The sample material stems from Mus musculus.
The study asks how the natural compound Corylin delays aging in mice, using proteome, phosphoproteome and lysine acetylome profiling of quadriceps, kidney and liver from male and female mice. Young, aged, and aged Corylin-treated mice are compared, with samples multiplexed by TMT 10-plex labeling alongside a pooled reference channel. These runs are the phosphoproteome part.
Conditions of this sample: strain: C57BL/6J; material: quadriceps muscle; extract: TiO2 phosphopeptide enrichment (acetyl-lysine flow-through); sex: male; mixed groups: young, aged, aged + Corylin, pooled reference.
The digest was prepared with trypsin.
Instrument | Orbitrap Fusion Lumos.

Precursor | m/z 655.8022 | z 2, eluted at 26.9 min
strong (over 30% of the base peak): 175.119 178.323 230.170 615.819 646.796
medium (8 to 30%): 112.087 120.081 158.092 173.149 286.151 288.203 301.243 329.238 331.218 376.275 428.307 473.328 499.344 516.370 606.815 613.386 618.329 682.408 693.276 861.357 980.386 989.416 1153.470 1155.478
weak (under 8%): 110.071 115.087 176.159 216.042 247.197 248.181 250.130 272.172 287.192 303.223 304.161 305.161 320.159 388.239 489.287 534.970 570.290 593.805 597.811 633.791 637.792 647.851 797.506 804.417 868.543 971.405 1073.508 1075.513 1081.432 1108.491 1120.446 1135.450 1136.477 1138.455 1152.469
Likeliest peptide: (tmt)-TGTEY(ph)QFR
Certainty: almost certain
Other contenders: none
PTMs: a TMT 6/10/11-plex tag on the N-terminus and phosphorylation on Y5; Chemical formula: C52[13C]4H85N13[15N]O20P; Share of listed intensity explained: 40%; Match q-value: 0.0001; Protein's organism: Mus musculus; Residues whose order the peaks leave open: none
Marked peaks: 230.170 (whole tag); 646.796 (precursor-18^2+); 175.119 (y1); 606.815 (precursor-98^2+); 618.329 (b4); 331.218 (b1); 989.416 (b6); 158.092 (y1-17); 980.386 (y7); 120.081 (Imm-F); 112.087 (Imm-R-17); 861.357 (b5); 693.276 (y4); 216.042 (Imm-Y(ph)); 305.161 (y2-17); 1136.477 (b7); 489.287 (b3); 388.239 (b2); 303.223 (a1); 971.405 (b6-18); 1108.491 (a7)